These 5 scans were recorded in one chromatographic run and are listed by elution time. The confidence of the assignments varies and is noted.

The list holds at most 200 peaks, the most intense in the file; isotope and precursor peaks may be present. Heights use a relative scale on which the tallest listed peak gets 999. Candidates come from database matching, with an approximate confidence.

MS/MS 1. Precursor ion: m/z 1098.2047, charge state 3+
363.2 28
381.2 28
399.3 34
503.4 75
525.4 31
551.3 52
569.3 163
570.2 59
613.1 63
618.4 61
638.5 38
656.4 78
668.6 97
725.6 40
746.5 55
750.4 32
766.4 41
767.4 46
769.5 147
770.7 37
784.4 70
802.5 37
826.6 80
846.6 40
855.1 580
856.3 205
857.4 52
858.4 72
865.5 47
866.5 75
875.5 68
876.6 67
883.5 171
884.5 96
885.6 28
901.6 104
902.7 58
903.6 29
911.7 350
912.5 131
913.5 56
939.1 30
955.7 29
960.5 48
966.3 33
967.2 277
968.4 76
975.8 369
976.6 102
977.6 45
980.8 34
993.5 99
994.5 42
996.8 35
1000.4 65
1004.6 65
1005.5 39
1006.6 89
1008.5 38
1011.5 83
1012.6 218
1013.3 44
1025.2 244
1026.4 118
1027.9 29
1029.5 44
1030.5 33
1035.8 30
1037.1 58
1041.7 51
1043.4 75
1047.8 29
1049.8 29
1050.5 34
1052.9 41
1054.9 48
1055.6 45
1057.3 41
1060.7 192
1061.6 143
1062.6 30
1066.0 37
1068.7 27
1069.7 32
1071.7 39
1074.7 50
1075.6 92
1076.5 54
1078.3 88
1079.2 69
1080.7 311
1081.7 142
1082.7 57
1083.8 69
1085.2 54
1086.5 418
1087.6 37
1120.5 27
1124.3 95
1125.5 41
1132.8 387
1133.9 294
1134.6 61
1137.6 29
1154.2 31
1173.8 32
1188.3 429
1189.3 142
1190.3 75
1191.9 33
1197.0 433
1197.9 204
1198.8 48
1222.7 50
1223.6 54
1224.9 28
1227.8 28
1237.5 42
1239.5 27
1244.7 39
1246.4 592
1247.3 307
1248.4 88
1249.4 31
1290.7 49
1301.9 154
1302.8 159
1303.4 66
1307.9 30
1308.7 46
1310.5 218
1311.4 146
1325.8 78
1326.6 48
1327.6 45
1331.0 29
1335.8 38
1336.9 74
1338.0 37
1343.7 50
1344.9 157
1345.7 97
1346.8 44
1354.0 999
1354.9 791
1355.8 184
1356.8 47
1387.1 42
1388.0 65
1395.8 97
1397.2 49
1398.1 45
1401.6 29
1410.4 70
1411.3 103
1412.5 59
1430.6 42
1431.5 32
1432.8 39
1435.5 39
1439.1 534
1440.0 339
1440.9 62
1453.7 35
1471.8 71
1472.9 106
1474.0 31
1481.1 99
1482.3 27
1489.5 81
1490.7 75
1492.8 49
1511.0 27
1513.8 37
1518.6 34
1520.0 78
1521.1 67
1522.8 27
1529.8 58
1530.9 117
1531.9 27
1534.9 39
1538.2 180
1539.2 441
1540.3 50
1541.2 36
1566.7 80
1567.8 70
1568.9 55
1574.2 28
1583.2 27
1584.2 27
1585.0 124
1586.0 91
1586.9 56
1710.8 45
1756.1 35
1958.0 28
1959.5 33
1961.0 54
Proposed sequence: GGGSGTGLSQVQSGAVQIGNSDLFAEEKDGIDAK - near certain, 99%
Elemental formula: C137H222N40O54
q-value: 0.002
Taxon: Streptococcus agalactiae
Assigned peaks: y5 = 503.4 | b8-H2O = 569.3 | b8-H2O 13C = 570.2 | y6 = 618.4 | y12(2+) = 668.6 | y7 = 746.5 | y14(2+) = 769.5 | b10 = 802.5 | y16(2+) = 855.1 | y8 = 875.5 | b11-H2O = 883.5 | b11-H2O 13C = 884.5 | b11 = 901.6 | b11 13C = 902.7 | y17(2+) = 911.7 | y18(2+) = 975.8 | y29(3+) = 993.5 | y9 = 1004.6 | y9 13C = 1005.5 | b12-H2O = 1011.5 | b12-NH3 or y30(3+) = 1012.6 | y19(2+) = 1025.2 | b12 = 1029.5 | b12 13C = 1030.5 | y20(2+) = 1060.7 | y10 = 1075.6 | y10 13C = 1076.5 | y22(2+) = 1132.8 | y23(2+) = 1197.0 | y11 = 1222.7 | y24(2+) = 1246.4 | y25(2+) = 1310.5 | y12 = 1335.8 | b16 = 1343.7 | y26-H2O(2+) = 1344.9 | y26(2+) = 1354.0 | b29(2+) = 1395.8 | y28(2+) = 1439.1 | y29(2+) = 1489.5 | b32(2+) = 1538.2 | b18 = 1585.0 | b18 13C = 1586.0 | b22 = 1958.0

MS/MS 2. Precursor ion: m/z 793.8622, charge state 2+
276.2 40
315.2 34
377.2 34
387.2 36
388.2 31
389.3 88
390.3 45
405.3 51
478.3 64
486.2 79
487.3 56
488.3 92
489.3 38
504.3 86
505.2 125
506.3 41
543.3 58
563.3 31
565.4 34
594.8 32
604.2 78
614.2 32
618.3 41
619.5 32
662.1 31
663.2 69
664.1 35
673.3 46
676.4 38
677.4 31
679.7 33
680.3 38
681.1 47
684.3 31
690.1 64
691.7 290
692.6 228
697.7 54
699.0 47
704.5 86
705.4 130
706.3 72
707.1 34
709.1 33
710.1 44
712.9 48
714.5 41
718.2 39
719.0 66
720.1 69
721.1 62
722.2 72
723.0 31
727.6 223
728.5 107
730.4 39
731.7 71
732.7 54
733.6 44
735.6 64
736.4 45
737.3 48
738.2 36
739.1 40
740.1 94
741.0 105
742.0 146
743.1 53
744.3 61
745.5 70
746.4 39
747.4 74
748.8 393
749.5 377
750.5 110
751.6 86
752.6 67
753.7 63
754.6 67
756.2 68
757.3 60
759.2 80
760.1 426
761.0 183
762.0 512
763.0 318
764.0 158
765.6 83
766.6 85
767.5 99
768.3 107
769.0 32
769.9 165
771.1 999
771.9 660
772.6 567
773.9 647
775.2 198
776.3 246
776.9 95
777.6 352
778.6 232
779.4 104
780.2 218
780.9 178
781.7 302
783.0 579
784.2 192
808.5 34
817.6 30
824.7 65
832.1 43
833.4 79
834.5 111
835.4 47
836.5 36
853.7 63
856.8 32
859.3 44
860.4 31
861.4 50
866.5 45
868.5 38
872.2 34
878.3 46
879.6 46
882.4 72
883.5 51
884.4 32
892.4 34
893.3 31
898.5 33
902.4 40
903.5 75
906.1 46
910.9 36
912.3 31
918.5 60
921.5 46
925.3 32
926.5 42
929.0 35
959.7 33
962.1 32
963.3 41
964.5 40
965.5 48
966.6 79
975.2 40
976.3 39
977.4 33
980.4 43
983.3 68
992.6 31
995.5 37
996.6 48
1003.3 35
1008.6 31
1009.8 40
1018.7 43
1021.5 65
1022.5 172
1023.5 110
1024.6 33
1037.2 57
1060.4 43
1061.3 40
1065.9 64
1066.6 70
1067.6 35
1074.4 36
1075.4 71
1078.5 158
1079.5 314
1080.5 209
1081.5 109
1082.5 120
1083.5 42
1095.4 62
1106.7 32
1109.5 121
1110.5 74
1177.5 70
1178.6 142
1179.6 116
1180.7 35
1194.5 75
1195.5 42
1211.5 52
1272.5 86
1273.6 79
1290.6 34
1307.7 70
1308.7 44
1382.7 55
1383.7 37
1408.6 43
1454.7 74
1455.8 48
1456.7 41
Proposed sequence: NTVYSGPYTVEGWN - likely, 75%
Assigned peaks: b3 = 315.2 | b4 = 478.3 | y4 = 505.2 | y4 13C = 506.3 | b5 = 565.4 | y6 = 705.4 | y6 13C = 706.3 | b8 = 882.4 | b8 13C = 883.5 | y9 = 1022.5 | y9 13C = 1023.5 | b10 = 1082.5 | b10 13C = 1083.5 | y10 = 1109.5 | y10 13C = 1110.5 | b11 = 1211.5 | y11 = 1272.5 | y11 13C = 1273.6

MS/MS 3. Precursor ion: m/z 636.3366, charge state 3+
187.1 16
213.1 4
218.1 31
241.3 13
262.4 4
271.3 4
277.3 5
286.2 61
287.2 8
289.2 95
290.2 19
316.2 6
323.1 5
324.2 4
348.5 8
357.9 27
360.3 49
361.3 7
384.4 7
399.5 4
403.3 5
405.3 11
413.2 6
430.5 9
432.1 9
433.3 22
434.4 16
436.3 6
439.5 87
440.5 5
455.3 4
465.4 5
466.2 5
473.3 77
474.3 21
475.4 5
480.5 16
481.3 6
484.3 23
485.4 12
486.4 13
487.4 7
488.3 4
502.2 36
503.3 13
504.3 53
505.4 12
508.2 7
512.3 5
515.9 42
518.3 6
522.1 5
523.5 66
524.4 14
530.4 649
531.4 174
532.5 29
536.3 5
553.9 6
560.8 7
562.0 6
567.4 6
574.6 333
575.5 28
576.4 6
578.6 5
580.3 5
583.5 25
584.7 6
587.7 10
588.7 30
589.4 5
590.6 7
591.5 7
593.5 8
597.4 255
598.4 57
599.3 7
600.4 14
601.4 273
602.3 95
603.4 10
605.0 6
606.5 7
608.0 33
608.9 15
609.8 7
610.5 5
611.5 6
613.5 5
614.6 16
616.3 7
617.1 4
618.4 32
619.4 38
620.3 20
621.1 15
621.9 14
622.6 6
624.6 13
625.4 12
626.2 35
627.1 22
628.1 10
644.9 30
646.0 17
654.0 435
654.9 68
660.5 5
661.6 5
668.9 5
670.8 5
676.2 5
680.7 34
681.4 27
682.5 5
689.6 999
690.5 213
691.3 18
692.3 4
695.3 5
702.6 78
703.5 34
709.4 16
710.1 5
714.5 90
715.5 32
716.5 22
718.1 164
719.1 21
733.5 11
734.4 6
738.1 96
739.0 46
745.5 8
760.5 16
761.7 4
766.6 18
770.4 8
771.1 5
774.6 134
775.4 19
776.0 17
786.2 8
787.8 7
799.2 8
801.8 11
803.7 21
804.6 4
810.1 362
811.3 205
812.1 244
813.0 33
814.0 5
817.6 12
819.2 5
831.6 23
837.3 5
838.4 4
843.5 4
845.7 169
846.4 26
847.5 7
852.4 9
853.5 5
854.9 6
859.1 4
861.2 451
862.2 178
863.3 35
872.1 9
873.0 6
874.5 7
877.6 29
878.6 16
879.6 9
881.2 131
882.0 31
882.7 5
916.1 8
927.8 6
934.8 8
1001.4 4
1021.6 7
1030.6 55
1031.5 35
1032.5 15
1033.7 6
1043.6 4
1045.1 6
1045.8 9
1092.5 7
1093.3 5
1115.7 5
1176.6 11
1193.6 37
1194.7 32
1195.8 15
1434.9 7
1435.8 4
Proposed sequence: SVVFADNEPAYLAGIAAAK - near certain, 99%
Elemental formula: C87H135N21O27
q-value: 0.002
Taxon: Streptococcus agalactiae
Assigned peaks: y2 = 218.1 | b3 = 286.2 | y3 = 289.2 | y8(2+) = 357.9 | y4 = 360.3 | y4 13C = 361.3 | b4 = 433.3 | y9(2+) = 439.5 | y5 = 473.3 | y5 13C = 474.3 | b5 = 504.3 | b5 13C = 505.4 | b10(2+) = 515.9 | y11(2+) = 523.5 | y6 = 530.4 | y6 13C = 531.4 | b11(2+) = 597.4 | y7 = 601.4 | y7 13C = 602.3 | b6 = 619.4 | b6 13C = 620.3 | b12(2+) = 654.0 | b13(2+) = 689.6 | y14(2+) = 702.6 | y8 = 714.5 | y8 13C = 715.5 | b14(2+) = 718.1 | y15(2+) = 738.1 | b15(2+) = 774.6 | b16(2+) = 810.1 | b17(2+) = 845.7 | y17(2+) = 861.2 | y9 = 877.6 | y9 13C = 878.6 | b18(2+) = 881.2 | b10 = 1030.6 | b10 13C = 1031.5 | b11 = 1193.6 | b11 13C = 1194.7

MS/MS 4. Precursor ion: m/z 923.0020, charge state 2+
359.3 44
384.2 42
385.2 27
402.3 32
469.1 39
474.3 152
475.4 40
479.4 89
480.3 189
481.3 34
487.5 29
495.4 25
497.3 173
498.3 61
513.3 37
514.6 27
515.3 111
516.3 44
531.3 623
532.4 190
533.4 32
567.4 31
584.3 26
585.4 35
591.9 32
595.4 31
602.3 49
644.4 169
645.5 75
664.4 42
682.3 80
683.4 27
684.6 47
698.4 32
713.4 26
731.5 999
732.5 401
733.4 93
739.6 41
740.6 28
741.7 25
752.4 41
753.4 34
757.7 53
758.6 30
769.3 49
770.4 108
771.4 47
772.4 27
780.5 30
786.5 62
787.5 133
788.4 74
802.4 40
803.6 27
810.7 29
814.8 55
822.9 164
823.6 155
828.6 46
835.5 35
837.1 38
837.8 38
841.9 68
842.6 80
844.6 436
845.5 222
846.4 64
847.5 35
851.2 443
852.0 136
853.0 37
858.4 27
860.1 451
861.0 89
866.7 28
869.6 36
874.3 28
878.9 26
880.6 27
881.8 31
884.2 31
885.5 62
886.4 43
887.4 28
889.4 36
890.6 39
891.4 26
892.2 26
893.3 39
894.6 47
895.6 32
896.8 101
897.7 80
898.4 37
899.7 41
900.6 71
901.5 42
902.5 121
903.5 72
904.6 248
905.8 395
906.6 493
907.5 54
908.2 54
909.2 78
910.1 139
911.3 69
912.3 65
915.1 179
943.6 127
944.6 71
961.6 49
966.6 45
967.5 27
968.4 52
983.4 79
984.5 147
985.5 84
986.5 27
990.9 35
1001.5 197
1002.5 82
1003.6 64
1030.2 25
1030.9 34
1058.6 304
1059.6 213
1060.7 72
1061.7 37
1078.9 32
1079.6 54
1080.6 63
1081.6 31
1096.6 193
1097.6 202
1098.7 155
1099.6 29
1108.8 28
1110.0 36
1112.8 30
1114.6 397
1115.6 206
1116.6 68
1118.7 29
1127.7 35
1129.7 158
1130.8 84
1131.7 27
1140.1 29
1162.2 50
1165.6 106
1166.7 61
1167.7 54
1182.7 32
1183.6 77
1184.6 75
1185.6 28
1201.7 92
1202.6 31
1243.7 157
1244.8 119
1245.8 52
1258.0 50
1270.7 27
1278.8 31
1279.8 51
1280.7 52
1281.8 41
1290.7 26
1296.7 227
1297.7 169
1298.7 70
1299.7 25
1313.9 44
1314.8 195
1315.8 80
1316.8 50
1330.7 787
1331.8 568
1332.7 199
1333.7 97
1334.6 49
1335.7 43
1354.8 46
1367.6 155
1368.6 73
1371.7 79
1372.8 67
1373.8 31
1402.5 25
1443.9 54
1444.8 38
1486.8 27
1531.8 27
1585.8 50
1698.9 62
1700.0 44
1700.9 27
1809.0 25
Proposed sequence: SLNSISNADVISIGDVLK - near certain, 99%
Elemental formula: C79H137N21O29
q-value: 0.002
Assigned peaks: y3 = 359.3 | b4-H2O = 384.2 | b4 = 402.3 | y4 = 474.3 | y4 13C = 475.4 | b5-H2O = 497.3 | y5-H2O = 513.3 | b5 = 515.3 | b5 13C = 516.3 | y5 = 531.3 | y5 13C = 532.4 | b6-H2O = 584.3 | b6-NH3 = 585.4 | b6 = 602.3 | y6 = 644.4 | y6 13C = 645.5 | b7-H2O = 698.4 | y7 = 731.5 | y7 13C = 732.5 | b8-NH3 = 770.4 | b8-NH3 13C = 771.4 | b8 = 787.5 | b8 13C = 788.4 | y16(2+) = 822.9 | y8 = 844.6 | y8 13C = 845.5 | b9-NH3 = 885.5 | b9-NH3 13C = 886.4 | b9 = 902.5 | b9 13C = 903.5 | y9 = 943.6 | y9 13C = 944.6 | b10-NH3 = 984.5 | b10-NH3 13C = 985.5 | b10 = 1001.5 | b10 13C = 1002.5 | y10 = 1058.6 | y10 13C = 1059.6 | b11-H2O = 1096.6 | b11-NH3 = 1097.6 | b11-NH3 13C = 1098.7 | b11 = 1114.6 | b11 13C = 1115.6 | y11 = 1129.7 | y11 13C = 1130.8 | b12-H2O = 1183.6 | b12 = 1201.7 | b12 13C = 1202.6 | y12 = 1243.7 | y12 13C = 1244.8 | b13-H2O = 1296.7 | b13 = 1314.8 | b13 13C = 1315.8 | y13 = 1330.7 | y13 13C = 1331.8 | b14-NH3 = 1354.8 | b14 = 1371.7 | b14 13C = 1372.8 | b15 = 1486.8 | b16 = 1585.8 | b17 = 1698.9 | b17 13C = 1700.0

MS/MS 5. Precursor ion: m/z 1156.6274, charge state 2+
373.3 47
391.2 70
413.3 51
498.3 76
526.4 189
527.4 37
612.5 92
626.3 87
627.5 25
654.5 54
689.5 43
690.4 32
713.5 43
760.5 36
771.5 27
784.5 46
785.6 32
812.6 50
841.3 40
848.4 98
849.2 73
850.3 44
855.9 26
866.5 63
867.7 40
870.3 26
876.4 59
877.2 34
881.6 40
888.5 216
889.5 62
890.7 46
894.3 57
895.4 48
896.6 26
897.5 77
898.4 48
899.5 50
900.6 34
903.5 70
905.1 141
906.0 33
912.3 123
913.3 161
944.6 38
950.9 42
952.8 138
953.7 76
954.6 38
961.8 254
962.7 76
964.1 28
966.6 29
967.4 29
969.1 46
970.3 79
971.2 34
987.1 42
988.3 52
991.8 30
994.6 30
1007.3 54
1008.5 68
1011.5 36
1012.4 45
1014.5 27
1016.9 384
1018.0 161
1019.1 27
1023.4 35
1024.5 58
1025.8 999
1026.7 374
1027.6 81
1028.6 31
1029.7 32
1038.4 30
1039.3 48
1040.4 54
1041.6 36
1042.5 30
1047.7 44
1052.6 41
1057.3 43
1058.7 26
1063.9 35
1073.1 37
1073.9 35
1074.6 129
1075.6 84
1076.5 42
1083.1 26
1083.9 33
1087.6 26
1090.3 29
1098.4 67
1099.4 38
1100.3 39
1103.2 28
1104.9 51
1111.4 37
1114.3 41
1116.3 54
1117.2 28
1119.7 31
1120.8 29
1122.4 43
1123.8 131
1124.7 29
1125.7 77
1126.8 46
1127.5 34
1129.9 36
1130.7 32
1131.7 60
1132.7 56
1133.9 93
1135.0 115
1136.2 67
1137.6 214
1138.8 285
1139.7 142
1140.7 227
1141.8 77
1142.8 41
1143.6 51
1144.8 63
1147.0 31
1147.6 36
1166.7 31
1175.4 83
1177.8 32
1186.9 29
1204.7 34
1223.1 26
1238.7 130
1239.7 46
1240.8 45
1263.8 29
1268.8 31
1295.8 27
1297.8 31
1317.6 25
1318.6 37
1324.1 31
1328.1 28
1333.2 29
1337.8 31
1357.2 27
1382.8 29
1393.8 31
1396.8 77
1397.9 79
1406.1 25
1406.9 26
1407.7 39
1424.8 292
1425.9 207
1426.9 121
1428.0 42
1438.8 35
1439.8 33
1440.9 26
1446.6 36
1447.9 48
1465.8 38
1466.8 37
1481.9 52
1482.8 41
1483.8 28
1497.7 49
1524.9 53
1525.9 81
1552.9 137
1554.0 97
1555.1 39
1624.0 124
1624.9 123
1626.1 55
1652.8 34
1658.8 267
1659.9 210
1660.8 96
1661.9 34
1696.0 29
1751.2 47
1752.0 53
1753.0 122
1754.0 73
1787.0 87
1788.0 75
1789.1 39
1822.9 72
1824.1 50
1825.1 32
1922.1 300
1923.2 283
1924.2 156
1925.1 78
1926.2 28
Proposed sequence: ADLLIKPDGTITWGAAQAVQPF - very likely, 90%
Elemental formula: C107H166N26O31
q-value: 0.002
Assigned peaks: y3 = 391.2 | b4 = 413.3 | b5 = 526.4 | b5 13C = 527.4 | b6 = 654.5 | y6 = 689.5 | y7 = 760.5 | b8 = 866.5 | y9 = 888.5 | y9 13C = 889.5 | b18(2+) = 912.3 | b19(2+) = 961.8 | b20(2+) = 1025.8 | y10 = 1074.6 | y10 13C = 1075.6 | b11-H2O = 1119.7 | b11 = 1137.6 | b12 = 1238.7 | b12 13C = 1239.7 | b13-NH3 = 1407.7 | b13 = 1424.8 | b13 13C = 1425.9 | b14 = 1481.9 | b14 13C = 1482.8 | b15 = 1552.9 | b15 13C = 1554.0 | b16 = 1624.0 | b16 13C = 1624.9 | y16 = 1658.8 | y16 13C = 1659.9 | b17 = 1752.0 | y17 = 1787.0 | y17 13C = 1788.0 | b19 = 1922.1 | b19 13C = 1923.2

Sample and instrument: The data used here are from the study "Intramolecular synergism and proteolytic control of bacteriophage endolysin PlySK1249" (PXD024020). The study's record names Streptococcus agalactiae FSL S3-026 and Streptococcus dysgalactiae subsp. equisimilis SK1249. The study examines how the multidomain architecture of the Streptococcus dysgalactiae phage endolysin PlySK1249 (amidase, LysM binding and CHAP endopeptidase domains) contributes to lysis and how host cell wall proteases cleave it. LC-MS/MS was used for three purposes: peptidoglycan digests from the full enzyme and truncated constructs, gel bands of proteolysed endolysin, and size-exclusion fractions of a cell wall protein extract, to identify the proteases. For digestion, trypsin was used. The fragment scans are low resolution (about ±0.5 m/z).